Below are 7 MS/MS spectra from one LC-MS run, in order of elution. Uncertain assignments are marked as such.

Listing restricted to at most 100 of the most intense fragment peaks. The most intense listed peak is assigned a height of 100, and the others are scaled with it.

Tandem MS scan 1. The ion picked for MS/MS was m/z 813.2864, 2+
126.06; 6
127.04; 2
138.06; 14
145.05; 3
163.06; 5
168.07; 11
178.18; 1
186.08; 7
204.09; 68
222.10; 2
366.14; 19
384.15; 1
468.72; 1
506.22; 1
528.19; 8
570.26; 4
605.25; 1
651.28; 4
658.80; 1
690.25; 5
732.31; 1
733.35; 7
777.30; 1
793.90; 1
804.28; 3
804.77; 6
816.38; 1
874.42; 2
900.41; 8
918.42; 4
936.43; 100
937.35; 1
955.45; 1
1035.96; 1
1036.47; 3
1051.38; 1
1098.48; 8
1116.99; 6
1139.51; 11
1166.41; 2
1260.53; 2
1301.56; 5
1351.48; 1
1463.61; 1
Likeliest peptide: C[Carbamidomethyl]NGQDNC[Carbamidomethyl]GDGEDER 90%
Elemental formula: C57H88N22O30S2; Cleavages seen: 5 of 13; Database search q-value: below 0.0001; Observed mass: 1624.558 Da; Stretches of unproven order: C1-N2, G3-Q4, N6-C7, G8-D9, G10-R14
Explained peaks: 605.25 -> y5, 777.30 -> y7, 804.28 -> precursor-H2O++, 804.77 -> precursor-NH3++, 1051.38 -> y9, 1166.41 -> y10, 1351.48 -> y12

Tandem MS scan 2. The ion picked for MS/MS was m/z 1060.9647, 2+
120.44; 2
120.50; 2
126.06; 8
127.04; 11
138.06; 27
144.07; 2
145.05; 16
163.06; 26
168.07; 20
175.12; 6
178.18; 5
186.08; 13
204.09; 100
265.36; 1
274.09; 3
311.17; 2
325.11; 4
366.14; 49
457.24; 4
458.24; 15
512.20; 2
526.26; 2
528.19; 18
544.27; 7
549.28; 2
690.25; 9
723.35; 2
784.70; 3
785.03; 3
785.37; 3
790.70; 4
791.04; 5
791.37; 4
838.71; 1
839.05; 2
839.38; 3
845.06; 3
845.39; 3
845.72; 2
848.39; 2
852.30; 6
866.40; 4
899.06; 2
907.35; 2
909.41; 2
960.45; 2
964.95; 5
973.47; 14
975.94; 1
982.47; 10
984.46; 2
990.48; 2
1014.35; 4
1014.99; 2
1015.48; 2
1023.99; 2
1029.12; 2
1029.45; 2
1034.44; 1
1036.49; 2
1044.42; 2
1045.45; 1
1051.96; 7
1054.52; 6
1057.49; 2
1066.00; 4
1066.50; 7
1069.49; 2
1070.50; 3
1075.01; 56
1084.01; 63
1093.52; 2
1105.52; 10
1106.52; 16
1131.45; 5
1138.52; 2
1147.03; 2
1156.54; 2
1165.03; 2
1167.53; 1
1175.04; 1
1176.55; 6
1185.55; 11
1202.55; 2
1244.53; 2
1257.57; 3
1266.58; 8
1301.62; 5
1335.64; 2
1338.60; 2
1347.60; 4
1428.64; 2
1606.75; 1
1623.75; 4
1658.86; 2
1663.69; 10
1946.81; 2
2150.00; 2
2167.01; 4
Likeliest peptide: SSEAAGSSSLISHC[Carbamidomethyl]SSDPADR 90%
Elemental formula: C82H133N27O37S; Cleavages seen: 6 of 20; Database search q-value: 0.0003; Observed mass: 2119.915 Da; Stretches of unproven order: S1-E3, A4-L10, H13-D17, P18-D20
Explained peaks: 175.12 -> y1, 458.24 -> y4, 909.41 -> y18++, 990.48 -> b11, 1044.42 -> y9, 1051.96 -> precursor-H2O++, 1131.45 -> y10, 1244.53 -> y11, 1663.69 -> b17, 1946.81 -> b20

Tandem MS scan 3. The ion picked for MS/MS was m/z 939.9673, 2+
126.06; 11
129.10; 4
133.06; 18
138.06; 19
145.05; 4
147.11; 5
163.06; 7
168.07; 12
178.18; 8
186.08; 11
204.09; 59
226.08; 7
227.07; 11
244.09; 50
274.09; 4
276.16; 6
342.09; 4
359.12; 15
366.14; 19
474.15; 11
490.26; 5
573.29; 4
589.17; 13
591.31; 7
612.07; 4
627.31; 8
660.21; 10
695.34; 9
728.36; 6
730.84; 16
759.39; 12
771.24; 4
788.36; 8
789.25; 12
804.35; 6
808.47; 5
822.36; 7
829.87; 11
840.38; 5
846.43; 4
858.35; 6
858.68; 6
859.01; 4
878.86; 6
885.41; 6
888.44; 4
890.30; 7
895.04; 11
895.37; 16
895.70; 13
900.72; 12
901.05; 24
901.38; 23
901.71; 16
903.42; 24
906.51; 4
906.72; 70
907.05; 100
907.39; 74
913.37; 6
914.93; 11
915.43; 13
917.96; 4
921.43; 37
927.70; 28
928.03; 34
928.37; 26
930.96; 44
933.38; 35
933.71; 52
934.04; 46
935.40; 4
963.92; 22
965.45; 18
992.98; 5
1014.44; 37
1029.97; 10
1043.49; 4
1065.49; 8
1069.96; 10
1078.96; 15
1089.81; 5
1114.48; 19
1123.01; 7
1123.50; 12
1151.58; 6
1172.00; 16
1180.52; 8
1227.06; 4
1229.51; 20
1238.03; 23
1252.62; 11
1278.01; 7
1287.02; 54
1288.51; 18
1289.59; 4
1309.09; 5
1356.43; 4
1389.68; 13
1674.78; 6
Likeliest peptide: STSTLHTNMTTLTTNQK 90%
Elemental formula: C76H131N23O30S; Cleavages seen: 7 of 16; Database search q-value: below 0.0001; Observed mass: 1877.920 Da; Stretches of unproven order: S1-L5, N8-M9, T10-L12, T14-Q16
Explained peaks: 129.10 -> y1-H2O, 147.11 -> y1, 490.26 -> b5, 591.31 -> y5, 627.31 -> b6, 695.34 -> b13++, 728.36 -> b7, 906.51 -> y8, 930.96 -> precursor-H2O++, 1151.58 -> y10, 1252.62 -> y11, 1389.68 -> b13

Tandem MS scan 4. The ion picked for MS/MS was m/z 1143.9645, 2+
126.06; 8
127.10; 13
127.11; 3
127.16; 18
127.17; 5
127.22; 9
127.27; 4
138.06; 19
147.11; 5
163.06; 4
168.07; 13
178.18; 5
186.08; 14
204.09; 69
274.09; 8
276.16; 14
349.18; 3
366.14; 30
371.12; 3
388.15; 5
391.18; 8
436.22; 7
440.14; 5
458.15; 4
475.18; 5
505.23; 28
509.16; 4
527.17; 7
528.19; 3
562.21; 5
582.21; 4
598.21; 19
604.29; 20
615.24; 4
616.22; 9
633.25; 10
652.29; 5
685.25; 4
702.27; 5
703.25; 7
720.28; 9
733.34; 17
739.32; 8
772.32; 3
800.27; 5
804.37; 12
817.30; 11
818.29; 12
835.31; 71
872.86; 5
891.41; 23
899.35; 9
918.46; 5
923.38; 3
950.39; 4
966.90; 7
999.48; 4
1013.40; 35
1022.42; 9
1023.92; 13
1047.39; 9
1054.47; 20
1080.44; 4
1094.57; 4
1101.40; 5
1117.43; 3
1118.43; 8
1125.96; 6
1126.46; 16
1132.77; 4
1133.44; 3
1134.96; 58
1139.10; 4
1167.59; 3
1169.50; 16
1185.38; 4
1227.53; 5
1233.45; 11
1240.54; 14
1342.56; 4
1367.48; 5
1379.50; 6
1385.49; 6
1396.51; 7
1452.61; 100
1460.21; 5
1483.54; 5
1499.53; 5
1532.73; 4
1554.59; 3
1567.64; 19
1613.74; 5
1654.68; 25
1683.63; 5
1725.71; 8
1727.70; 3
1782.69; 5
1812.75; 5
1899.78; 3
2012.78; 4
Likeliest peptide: QDGSSSASDPDADYSAEVNDEK 99%
Elemental formula: C90H135N25O45; Cleavages seen: 18 of 21; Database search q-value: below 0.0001; Observed mass: 2285.914 Da; Stretches of unproven order: Q1-D2, G3-S4, P10-D11
Explained peaks: 147.11 -> y1, 276.16 -> y2, 371.12 -> b4-NH3, 388.15 -> b4, 391.18 -> y3, 458.15 -> b5-NH3, 475.18 -> b5, 505.23 -> y4, 562.21 -> b6, 604.29 -> y5, 615.24 -> b7-H2O, 616.22 -> b7-NH3, 633.25 -> b7, 702.27 -> b8-H2O, 703.25 -> b8-NH3, 720.28 -> b8, 733.34 -> y6, 804.37 -> y7, 817.30 -> b9-H2O, 818.29 -> b9-NH3, 835.31 -> b9, 891.41 -> y8, 950.39 -> y18++, 1022.42 -> y20++, 1047.39 -> b11, 1054.47 -> y9, 1101.40 -> b12-NH3, 1118.43 -> b12, 1134.96 -> precursor-H2O++, 1169.50 -> y10, 1233.45 -> b13, 1240.54 -> y11, 1379.50 -> b14-NH3, 1396.51 -> b14, 1452.61 -> y13, 1483.54 -> b15, 1554.59 -> b16, 1567.64 -> y14, 1654.68 -> y15, 1683.63 -> b17, 1725.71 -> y16, 1782.69 -> b18, 1812.75 -> y17, 1899.78 -> y18
Probable second peptide in the scan: SESDYSDGDNDSINSTSNSNDTINC[Carbamidomethyl]SSESSSR (3+, m/z 1144.45): 349.18 -> y3, 436.22 -> y4, 582.21 -> b5, 652.29 -> y6, 739.32 -> y7, 899.35 -> y8, 1013.40 -> y9, 1185.38 -> b11, 1227.53 -> y11, 1342.56 -> y12, 1385.49 -> b13

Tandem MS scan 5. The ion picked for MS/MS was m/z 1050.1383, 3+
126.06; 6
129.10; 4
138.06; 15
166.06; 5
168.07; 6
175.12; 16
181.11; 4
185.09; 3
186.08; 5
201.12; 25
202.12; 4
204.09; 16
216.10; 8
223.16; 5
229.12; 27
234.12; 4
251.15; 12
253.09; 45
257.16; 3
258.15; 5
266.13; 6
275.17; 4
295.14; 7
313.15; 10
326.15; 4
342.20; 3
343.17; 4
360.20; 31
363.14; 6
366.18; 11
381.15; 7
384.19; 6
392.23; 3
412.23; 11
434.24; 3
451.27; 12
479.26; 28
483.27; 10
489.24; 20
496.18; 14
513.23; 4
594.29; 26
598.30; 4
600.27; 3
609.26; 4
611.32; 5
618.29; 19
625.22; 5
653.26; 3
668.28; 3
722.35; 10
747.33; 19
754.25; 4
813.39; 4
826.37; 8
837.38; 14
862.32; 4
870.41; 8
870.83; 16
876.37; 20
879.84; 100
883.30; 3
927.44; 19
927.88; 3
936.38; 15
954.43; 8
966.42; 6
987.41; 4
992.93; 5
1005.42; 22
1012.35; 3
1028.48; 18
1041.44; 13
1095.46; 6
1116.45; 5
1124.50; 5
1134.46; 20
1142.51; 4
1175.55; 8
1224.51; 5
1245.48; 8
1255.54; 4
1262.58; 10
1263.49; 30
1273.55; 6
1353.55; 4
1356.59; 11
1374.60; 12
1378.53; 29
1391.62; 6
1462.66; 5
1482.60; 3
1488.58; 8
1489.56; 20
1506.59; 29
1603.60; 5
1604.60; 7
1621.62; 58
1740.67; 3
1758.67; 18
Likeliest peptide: TNSDSALHQSTMTPSQAESFTGGSQDAHQK 99%
Elemental formula: C127H198N40O52S; Cleavages seen: 18 of 29; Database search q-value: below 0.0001; Observed mass: 3147.393 Da; Stretches of unproven order: T1-N2, S3-H8, S10-T11, P14-Q16, S24-Q25, Q29-K30
Explained peaks: 129.10 -> y1-H2O, 216.10 -> b2, 257.16 -> y2-H2O, 258.15 -> y2-NH3, 275.17 -> y2, 412.23 -> y3, 483.27 -> y4, 598.30 -> y5, 813.39 -> y7, 826.37 -> b8, 870.41 -> y8, 927.44 -> y9, 954.43 -> b9, 1028.48 -> y10, 1124.50 -> b11-H2O, 1142.51 -> b11, 1175.55 -> y11, 1255.54 -> b12-H2O, 1262.58 -> y12, 1273.55 -> b12, 1356.59 -> b13-H2O, 1374.60 -> b13, 1391.62 -> y13, 1462.66 -> y14
Probable second peptide in the scan: DLIHDQDEEEEEEEGQR (2+, m/z 1050.44): 175.12 -> y1, 229.12 -> b2, 342.20 -> b3, 360.20 -> y3, 479.26 -> b4, 489.24 -> y4, 594.29 -> b5, 618.29 -> y5, 722.35 -> b6, 747.33 -> y6, 837.38 -> b7, 876.37 -> y7, 966.42 -> b8, 1005.42 -> y8, 1095.46 -> b9, 1134.46 -> y9, 1224.51 -> b10, 1353.55 -> b11, 1378.53 -> y11, 1482.60 -> b12, 1506.59 -> y12, 1621.62 -> y13, 1740.67 -> b14, 1758.67 -> y14

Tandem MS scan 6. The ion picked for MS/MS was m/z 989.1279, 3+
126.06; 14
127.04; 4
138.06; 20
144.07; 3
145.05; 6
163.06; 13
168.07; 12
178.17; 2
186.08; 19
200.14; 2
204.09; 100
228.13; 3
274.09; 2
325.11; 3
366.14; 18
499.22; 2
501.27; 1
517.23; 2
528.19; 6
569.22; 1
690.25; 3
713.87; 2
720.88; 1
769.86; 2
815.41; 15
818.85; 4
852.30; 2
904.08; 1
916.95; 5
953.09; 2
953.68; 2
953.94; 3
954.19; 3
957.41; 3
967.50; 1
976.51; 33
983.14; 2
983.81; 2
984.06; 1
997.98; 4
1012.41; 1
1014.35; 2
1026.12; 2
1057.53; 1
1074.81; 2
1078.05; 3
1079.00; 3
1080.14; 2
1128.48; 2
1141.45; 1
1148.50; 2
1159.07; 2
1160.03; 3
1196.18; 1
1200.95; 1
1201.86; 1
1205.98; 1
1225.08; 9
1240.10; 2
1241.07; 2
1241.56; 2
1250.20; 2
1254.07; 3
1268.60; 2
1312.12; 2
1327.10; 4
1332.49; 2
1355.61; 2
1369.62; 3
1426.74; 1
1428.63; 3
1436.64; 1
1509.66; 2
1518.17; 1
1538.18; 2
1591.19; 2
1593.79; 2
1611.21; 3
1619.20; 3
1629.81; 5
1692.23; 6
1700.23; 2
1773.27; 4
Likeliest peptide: NLDSSPETSSSM[Oxidation]SSVPHSSSIANLQTASK 60%
Observed mass: 2964.362 Da
Explained peaks: 200.14 -> a2, 228.13 -> b2, 499.22 -> b5-H2O, 517.23 -> b5, 720.88 -> y14++, 1225.08 -> y24++, 1268.60 -> y25++, 1312.12 -> y26++, 1369.62 -> y27++

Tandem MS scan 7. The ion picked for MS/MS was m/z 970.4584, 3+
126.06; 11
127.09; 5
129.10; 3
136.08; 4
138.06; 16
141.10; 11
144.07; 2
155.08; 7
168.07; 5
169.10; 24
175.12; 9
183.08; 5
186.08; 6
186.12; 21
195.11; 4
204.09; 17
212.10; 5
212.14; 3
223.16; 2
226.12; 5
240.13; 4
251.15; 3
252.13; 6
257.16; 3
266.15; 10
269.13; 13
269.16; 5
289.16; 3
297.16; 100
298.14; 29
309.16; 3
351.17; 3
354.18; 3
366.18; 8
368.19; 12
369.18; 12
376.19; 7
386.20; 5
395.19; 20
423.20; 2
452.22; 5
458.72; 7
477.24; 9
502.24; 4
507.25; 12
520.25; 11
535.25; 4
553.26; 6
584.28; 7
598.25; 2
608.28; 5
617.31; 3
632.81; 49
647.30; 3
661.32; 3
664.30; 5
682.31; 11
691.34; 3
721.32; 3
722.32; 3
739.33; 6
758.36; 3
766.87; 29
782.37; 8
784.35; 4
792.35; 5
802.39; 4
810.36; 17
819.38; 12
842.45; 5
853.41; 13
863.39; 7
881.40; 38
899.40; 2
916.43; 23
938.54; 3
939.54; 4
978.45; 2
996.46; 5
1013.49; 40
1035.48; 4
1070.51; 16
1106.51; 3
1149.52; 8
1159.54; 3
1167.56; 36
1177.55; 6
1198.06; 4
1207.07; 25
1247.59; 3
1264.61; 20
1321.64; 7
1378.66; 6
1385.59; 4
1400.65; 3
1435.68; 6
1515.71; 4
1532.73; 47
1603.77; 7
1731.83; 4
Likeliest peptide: [Acetyl]-SAPAQPPTEGAEGAAPGGGPPGPPPNMTSNR 99%
Elemental formula: C122H189N37O44S; Cleavages seen: 23 of 30; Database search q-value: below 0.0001; Observed mass: 2908.353 Da; Stretches of unproven order: S1-P3, T8-G10, A11-E12, G13-A14
Explained peaks: 127.09 -> PG-CO internal, 141.10 -> AP-CO internal, 155.08 -> PG internal, 169.10 -> AP internal, 175.12 -> y1, 183.08 -> b2-H2O, 195.11 -> PP internal, 212.10 -> PN internal, 226.12 -> QP internal, 240.13 -> APA internal, 252.13 -> GPP internal, 269.13 -> PGGG internal, 289.16 -> y2, 297.16 -> PAQ internal, 298.14 -> b3, 309.16 -> PPN internal, 351.17 -> b4-H2O, 366.18 -> PGGGP internal, 368.19 -> APAQ internal, 369.18 -> b4, 376.19 -> y3, 458.72 -> y8++, 477.24 -> y4, 507.25 -> y9++, 553.26 -> PPTEGA internal, 584.28 -> y11++, 608.28 -> y5, 632.81 -> y12++, 661.32 -> y13++, 691.34 -> b7, 722.32 -> y6, 758.36 -> y16-NH3++, 766.87 -> y16++, 802.39 -> y17++, 819.38 -> y7, 899.40 -> y8-NH3, 916.43 -> y8, 978.45 -> b10, 996.46 -> y9-NH3, 1013.49 -> y9, 1070.51 -> y10, 1167.56 -> y11, 1198.06 -> y26-H2O++, 1207.07 -> y26++, 1247.59 -> y12-NH3, 1264.61 -> y12, 1321.64 -> y13, 1378.66 -> y14, 1435.68 -> y15, 1515.71 -> y16-NH3, 1532.73 -> y16, 1603.77 -> y17, 1731.83 -> y19

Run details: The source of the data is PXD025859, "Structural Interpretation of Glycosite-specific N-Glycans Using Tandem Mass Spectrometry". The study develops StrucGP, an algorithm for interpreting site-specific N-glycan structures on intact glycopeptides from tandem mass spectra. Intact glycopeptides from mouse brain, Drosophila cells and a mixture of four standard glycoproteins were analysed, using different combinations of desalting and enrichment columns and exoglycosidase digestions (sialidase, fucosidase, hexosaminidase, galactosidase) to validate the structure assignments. Experimental condition: organism: Mus musculus; material: brain; treatment: untreated; extract: MAX glycopeptide enrichment. Cleaved with trypsin. The mass spectrometer used was Orbitrap Fusion Lumos, with HCD as the fragmentation method.